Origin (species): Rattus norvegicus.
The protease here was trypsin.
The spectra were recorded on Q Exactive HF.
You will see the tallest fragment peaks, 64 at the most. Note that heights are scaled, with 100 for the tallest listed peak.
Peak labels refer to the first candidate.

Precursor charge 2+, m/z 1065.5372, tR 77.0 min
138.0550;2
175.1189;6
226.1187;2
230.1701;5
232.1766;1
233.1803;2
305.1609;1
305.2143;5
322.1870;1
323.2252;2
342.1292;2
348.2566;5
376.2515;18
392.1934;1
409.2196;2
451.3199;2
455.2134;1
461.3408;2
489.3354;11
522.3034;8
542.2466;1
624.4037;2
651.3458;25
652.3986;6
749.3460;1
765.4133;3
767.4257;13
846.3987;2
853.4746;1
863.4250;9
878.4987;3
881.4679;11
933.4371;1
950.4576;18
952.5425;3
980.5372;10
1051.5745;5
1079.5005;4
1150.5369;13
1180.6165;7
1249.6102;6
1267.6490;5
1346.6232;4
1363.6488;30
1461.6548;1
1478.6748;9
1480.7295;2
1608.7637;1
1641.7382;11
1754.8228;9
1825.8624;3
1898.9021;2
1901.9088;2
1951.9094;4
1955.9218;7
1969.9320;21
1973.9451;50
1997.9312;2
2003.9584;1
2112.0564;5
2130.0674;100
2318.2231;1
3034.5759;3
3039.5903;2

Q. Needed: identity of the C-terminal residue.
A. R (arginine).

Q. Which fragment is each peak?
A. 175.1189 is y(1)+ +R | 322.1870 is y(2)+ +F | 409.2196 is y(3)+ +S | 522.3034 is y(4)+ +L | 651.3458 is y(5)+ +E | 863.4250 is y(7)+ +PD | 950.4576 is y(8)+ +S | 1079.5005 is y(9)+ +E | 1150.5369 is y(10)+ +A | 1249.6102 is y(11)+ +V | 1363.6488 is y(12)+ +N | 1478.6748 is y(13)+ +D | 1641.7382 is y(14)+ +Y | 1754.8228 is y(15)+ +L | 376.2515 is b(1)+ +[TMTpro]-A | 489.3354 is b(2)+ +L | 652.3986 is b(3)+ +Y | 767.4257 is b(4)+ +D | 881.4679 is b(5)+ +N | 980.5372 is b(6)+ +V | 1051.5745 is b(7)+ +A | 1180.6165 is b(8)+ +E | 1267.6490 is b(9)+ +S | 1608.7637 is b(12)+ +PDE | 305.1609 is y(2)-NH3+ | 392.1934 is y(3)-NH3+ | 749.3460 is y(6)-NH3+ | 846.3987 is y(7)-NH3+ | 933.4371 is y(8)-NH3+ | 1346.6232 is y(12)-NH3+ | 1461.6548 is y(13)-NH3+ | 348.2566 is a(1)+ | 461.3408 is a(2)+ | 624.4037 is a(3)+ | 853.4746 is a(5)+ | 952.5425 is a(6)+ | 2130.0674 is precursor+ | 342.1292 is internal PDE | 455.2134 is internal PDEL | 542.2466 is internal PDELS | 305.2143 is cleaved tag

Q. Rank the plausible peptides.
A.
  [TMTpro]-ALYDNVAESPDELSFR, secure

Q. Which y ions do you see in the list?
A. y1, y2, y3, y4, y5, y7, y8, y9, y10, y11, y12, y13, y14 and y15.

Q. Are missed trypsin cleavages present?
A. No site was missed.

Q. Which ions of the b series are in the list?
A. b1, b2, b3, b4, b5, b6, b7, b8, b9 and b12.

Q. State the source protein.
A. Breast cancer anti-estrogen resistance protein 1 (Bcar1, Q63767), residues 104 to 119.